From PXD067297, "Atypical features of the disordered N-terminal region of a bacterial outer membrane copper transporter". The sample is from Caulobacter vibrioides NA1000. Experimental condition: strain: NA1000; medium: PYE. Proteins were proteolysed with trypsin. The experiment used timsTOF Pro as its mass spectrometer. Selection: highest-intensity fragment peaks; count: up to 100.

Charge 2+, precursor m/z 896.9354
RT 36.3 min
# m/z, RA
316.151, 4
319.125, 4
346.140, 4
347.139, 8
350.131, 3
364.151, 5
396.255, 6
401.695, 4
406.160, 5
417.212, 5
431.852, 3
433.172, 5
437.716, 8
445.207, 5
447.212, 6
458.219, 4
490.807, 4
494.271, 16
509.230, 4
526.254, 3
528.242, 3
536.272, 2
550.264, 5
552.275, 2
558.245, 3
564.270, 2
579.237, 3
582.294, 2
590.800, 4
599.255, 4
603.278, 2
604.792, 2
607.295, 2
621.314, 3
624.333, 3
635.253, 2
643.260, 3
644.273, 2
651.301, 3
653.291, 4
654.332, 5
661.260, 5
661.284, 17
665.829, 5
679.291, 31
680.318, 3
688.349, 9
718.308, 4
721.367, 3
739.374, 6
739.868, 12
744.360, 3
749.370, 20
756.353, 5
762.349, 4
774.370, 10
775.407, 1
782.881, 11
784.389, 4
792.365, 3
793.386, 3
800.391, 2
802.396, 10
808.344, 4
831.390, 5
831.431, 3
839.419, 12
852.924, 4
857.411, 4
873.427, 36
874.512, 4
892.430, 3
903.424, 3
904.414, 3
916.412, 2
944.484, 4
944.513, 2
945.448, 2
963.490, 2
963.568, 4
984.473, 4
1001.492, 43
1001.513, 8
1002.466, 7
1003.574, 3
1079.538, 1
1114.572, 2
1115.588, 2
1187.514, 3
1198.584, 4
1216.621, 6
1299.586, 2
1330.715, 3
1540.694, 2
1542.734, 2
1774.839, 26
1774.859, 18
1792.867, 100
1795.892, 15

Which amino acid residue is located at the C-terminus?
H, histidine.

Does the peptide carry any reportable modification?
No.

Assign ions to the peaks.
316.151 b3+, 346.140 int FDT-H2O, 350.131 int SFD, 364.151 int FDT, 445.207 b4-H2O+, 494.271 y5+, 651.301 a6+, 661.284 b6-H2O+, 665.829 y14++, 679.291 b6+, 688.349 y7+, 739.374 y15++, 762.349 b16-NH3++, 774.370 b7-H2O+, 782.881 y16++, 792.365 b7+, 802.396 y8+, 831.390 b8-H2O+, 839.419 y17++, 873.427 y9+, 944.484 y10+, 984.473 y11-NH3+, 1001.492 y11+, 1114.572 y12+, 1198.584 y13-NH3+, 1299.586 b13+, 1792.867 p+

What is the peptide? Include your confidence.
DLSFDTIGAANGHGALPH
Match confidence: high
Alternatives: none